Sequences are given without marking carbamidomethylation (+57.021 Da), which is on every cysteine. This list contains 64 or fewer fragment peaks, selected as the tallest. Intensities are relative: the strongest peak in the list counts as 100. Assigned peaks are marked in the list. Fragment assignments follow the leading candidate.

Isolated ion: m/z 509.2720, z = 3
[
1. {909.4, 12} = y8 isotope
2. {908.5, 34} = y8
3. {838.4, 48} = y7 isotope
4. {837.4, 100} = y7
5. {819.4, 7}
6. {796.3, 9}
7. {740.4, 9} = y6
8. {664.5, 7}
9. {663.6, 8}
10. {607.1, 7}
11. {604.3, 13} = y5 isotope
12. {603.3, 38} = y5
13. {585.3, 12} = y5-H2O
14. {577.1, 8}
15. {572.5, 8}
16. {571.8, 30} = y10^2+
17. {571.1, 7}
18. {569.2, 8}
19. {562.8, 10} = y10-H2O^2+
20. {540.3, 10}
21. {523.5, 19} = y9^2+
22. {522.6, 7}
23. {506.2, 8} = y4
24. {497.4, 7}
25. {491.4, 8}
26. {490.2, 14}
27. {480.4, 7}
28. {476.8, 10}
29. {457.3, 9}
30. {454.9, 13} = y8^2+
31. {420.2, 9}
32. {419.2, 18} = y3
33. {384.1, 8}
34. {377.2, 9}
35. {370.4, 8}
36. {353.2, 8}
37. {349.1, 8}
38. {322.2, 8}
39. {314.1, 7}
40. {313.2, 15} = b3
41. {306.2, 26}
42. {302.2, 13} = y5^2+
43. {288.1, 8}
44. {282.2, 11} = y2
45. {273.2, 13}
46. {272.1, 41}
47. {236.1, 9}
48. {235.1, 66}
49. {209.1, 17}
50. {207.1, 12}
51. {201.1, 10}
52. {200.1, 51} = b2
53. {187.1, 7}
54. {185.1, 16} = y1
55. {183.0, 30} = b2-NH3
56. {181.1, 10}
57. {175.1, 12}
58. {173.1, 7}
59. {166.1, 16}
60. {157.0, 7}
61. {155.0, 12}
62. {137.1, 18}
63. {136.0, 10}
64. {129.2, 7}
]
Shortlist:
- AQLAPHAPHPSHPR(+10.01)	0.99
Explained intensity: 49%
Taxon: Homo sapiens
Order not fixed by the main ion series: A1-Q2

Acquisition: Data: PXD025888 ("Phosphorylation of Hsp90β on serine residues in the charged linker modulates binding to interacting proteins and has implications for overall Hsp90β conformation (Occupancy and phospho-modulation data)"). Material from Homo sapiens was analysed. Measured on Orbitrap Fusion. Fragment m/z values are accurate only to about 0.5.